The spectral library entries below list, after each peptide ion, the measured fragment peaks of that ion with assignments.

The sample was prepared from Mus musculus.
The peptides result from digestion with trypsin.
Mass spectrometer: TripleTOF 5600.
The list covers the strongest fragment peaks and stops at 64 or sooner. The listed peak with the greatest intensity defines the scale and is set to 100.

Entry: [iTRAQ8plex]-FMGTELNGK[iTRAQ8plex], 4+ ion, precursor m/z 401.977
BEGIN PEAKS
102.056 ... 13 Imm-E
104.053 ... 14 Imm-M
126.038 ... 21
129.103 ... 11
130.089 ... 10
136.077 ... 62
139.087 ... 11
141.065 ... 23
141.091 ... 14
141.102 ... 18
143.103 ... 33
145.062 ... 9
145.106 ... 33
146.061 ... 7
147.110 ... 32
149.118 ... 8
159.112 ... 30
160.090 ... 17
163.112 ... 6
165.118 ... 8
171.059 ... 84
173.056 ... 8
187.108 ... 7
188.153 ... 16
189.074 ... 7
190.152 ... 9
197.130 ... 11
201.184 ... 100
203.102 ... 9
203.120 ... 8
203.185 ... 32
204.136 ... 8
205.191 ... 19
215.121 ... 11
215.143 ... 10
219.195 ... 36
221.197 ... 16
223.203 ... 7
231.097 ... 7
242.113 ... 9
251.105 ... 35
270.109 ... 15
272.108 ... 14
279.099 ... 7
304.227 ... 25
305.211 ... 71 cleaved tag
305.213 ... 31
308.163 ... 6
390.301 ... 8
418.297 ... 30
424.288 ... 35 a1
451.317 ... 56 y1
452.280 ... 84 b1
487.318 ... 28
505.331 ... 16
508.341 ... 46 y2
583.317 ... 14 b2
605.362 ... 6 y3-NH3
623.370 ... 31
640.339 ... 12 b3
640.364 ... 8
719.425 ... 11
723.391 ... 11 b4-H2O
723.414 ... 9
END PEAKS
Confidence: 98%

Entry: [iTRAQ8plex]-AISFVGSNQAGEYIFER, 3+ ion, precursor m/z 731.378
BEGIN PEAKS
110.071 ... 13
136.076 ... 57 Imm-Y
141.098 ... 19
147.109 ... 21
158.093 ... 13 y1-NH3
160.085 ... 24
163.105 ... 12
171.059 ... 35
172.066 ... 12
175.119 ... 65 y1
187.069 ... 16
201.180 ... 21
219.196 ... 15
221.195 ... 13
255.086 ... 22
258.116 ... 14
261.103 ... 17
305.210 ... 25
376.248 ... 100 b1
392.248 ... 12
404.269 ... 12
406.257 ... 14
418.298 ... 21
433.275 ... 19
434.198 ... 14 y3-NH3
434.258 ... 17
451.231 ... 25 y3
451.311 ... 12
489.314 ... 20
489.335 ... 35 b2
505.293 ... 13
505.326 ... 12
547.353 ... 12
558.352 ... 71 b3-H2O
564.299 ... 12
564.318 ... 14 y4
576.364 ... 64 b3
695.433 ... 22
705.395 ... 15
705.420 ... 25 b4-H2O
723.431 ... 80 b4
727.363 ... 25
727.379 ... 33 y5
737.413 ... 13
739.419 ... 14
755.431 ... 15
822.489 ... 35 b5
822.518 ... 19
846.424 ... 13
879.519 ... 13 b6
913.433 ... 66 y7
913.463 ... 54
913.485 ... 13
914.453 ... 14
948.532 ... 16 b7-H2O
966.534 ... 12
984.450 ... 20
984.480 ... 21 y8
984.503 ... 20
985.479 ... 32
1095.515 ... 16 y9-NH3
1239.689 ... 15
1370.644 ... 14 y12
1461.834 ... 19
END PEAKS
Confidence: 99%

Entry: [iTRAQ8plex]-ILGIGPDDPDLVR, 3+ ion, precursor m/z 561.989
BEGIN PEAKS
127.086 ... 9 int. GP-CO
136.076 ... 3
139.086 ... 2
141.096 ... 10
143.100 ... 8
143.117 ... 5
145.101 ... 5
145.112 ... 3
147.107 ... 8
155.081 ... 4 int. GP
158.094 ... 4 y1-NH3
171.059 ... 3
175.118 ... 21 y1
185.091 ... 5 int. PD-CO
201.123 ... 3
201.181 ... 7
203.182 ... 3
213.087 ... 21 int. PD
219.194 ... 3
255.144 ... 3
257.161 ... 4 y2-NH3
270.110 ... 6 int. GPD
272.171 ... 3
274.187 ... 4 y2
304.225 ... 4
305.210 ... 17 cleaved tag
326.168 ... 11 int. PDL
328.114 ... 11 int. PDD
385.135 ... 6 int. GPDD
387.270 ... 28 y3
390.302 ... 14 a1
392.243 ... 3
397.243 ... 3
417.292 ... 4
418.293 ... 51 b1
420.235 ... 6
425.241 ... 2 int. PDLV
426.237 ... 3
434.232 ... 3
434.250 ... 4
485.271 ... 4 y4-NH3
502.297 ... 7 y4
531.377 ... 14 b2
582.330 ... 5 y5-NH3
587.398 ... 4
588.399 ... 49 b3
599.350 ... 100 y5
647.381 ... 3
649.347 ... 3
673.482 ... 3
677.318 ... 3
677.336 ... 5
701.483 ... 4 b4
714.380 ... 13 y6
751.392 ... 3
758.499 ... 5 b5
762.409 ... 5
829.386 ... 6
829.414 ... 11 y7
880.417 ... 3
926.453 ... 9
926.456 ... 3 y8
926.478 ... 3
983.474 ... 14 y9
END PEAKS
Confidence: 99%

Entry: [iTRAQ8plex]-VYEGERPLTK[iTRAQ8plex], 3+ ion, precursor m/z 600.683
BEGIN PEAKS
136.077 ... 17 Imm-Y
141.093 ... 17
143.104 ... 16
145.101 ... 15
147.110 ... 17
157.097 ... 8
159.105 ... 17
161.112 ... 7
163.111 ... 12
165.118 ... 5
183.150 ... 9
187.072 ... 9
201.182 ... 57
203.185 ... 45
205.192 ... 10
211.146 ... 7
219.194 ... 22
221.195 ... 18
293.115 ... 6
304.227 ... 8
305.211 ... 18 cleaved tag
343.176 ... 5
376.279 ... 10 a1
404.277 ... 60 b1
451.316 ... 12 y1
458.299 ... 6
552.357 ... 16 y2
567.345 ... 15 b2
635.271 ... 6
665.443 ... 6 y3
696.383 ... 16 b3
734.335 ... 5
753.394 ... 5 b4
762.495 ... 25 y4
762.524 ... 13
800.454 ... 6
882.455 ... 6 b5
964.492 ... 8
1021.528 ... 6 b6-NH3
1038.544 ... 11 b6
1063.555 ... 6
1092.552 ... 12
1092.579 ... 9
1104.666 ... 15 y7
1173.613 ... 7
1191.645 ... 9
1191.680 ... 9
1192.626 ... 10
1331.720 ... 8 b9-H2O
1349.735 ... 13 b9
1350.763 ... 7
1353.743 ... 8
1367.751 ... 8
1396.765 ... 31 y9
1477.805 ... 6
1495.818 ... 12
1495.840 ... 57
1579.862 ... 5
1581.883 ... 5
1635.932 ... 16
1639.941 ... 11
1653.923 ... 20
1657.943 ... 10
1800.038 ... 100 precursor
END PEAKS
Confidence: 99%